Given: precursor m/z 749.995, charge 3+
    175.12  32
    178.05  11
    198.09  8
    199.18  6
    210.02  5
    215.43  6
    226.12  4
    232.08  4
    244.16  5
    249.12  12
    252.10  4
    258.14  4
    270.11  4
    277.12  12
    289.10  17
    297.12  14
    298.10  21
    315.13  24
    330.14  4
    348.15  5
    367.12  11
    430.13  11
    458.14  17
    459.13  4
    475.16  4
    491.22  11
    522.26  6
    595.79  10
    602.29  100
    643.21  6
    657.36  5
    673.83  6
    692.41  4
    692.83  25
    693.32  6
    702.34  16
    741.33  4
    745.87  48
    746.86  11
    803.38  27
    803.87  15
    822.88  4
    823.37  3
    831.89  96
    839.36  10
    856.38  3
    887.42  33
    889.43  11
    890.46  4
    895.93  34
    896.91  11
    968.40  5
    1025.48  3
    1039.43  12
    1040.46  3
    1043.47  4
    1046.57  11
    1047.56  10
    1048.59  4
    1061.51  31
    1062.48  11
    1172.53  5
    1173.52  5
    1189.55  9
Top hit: (pyro)-QDAC(cam)QGDSGGVFAVRDPNTDR
How sure: confident
Alternatives: nothing close
PTMs: cyclisation to pyroglutamate on the N-terminus and carbamidomethylation on C4
Monoisotopic mass: 2246.9611 Da
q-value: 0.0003
Organism: Homo sapiens
Measured neutral mass: 2246.963 Da
Peak annotations: 175.12 = y1; 232.08 = int(AC(cam)); 270.11 = a3; 289.10 = int(C(cam)Q); 298.10 = b3; 458.14 = b4; 522.26 = y9++; 595.79 = y10++; 602.29 = y5; 643.21 = b6; 673.83 = y12++; 702.34 = y13++; 745.87 = y14++; 803.38 = y15++; 822.88 = y16-H2O++; 823.37 = y16-NH3++; 831.89 = y16++; 856.38 = y7-NH3; 887.42 = y17-NH3++; 895.93 = y17++

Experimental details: Origin (species): Homo sapiens. Conditions of this sample: material: depleted plasma; treatment: adalimumab; clinical group: axial spondyloarthritis, non-responder. Peptides were produced with trypsin as the protease. Tandem mass spectra were obtained on Q Exactive HF.